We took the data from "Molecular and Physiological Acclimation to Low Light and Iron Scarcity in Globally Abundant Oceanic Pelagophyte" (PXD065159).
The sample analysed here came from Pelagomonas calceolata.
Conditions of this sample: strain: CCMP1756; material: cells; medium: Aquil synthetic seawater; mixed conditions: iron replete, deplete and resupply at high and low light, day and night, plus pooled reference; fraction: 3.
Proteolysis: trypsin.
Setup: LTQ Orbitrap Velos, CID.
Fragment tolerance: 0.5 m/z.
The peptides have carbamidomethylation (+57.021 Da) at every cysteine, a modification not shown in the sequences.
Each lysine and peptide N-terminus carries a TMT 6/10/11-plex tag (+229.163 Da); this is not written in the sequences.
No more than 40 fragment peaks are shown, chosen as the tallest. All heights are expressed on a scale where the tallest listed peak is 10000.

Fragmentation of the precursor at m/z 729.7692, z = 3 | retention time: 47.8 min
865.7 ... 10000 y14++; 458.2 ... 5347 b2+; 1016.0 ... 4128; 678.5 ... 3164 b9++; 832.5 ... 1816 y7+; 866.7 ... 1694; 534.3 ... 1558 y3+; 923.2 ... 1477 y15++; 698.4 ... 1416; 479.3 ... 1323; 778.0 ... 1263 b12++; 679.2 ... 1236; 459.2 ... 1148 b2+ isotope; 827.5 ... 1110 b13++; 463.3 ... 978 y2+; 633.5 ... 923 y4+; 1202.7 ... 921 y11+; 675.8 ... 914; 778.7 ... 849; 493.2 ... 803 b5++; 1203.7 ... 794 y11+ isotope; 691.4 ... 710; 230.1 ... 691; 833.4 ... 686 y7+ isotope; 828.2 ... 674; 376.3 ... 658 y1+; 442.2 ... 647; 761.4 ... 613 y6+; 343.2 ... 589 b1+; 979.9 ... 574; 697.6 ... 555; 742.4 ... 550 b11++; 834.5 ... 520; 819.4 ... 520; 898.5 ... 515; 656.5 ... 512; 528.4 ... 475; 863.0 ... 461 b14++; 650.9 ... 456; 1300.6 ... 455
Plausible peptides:
- LDGKIPGTDAGAVASK - near certain
PTMs: only the fixed ones; Explained intensity: 65%; Cleavages seen: 10 of 15; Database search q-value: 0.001; Residues whose order the peaks leave open: G3-I5, P6-D9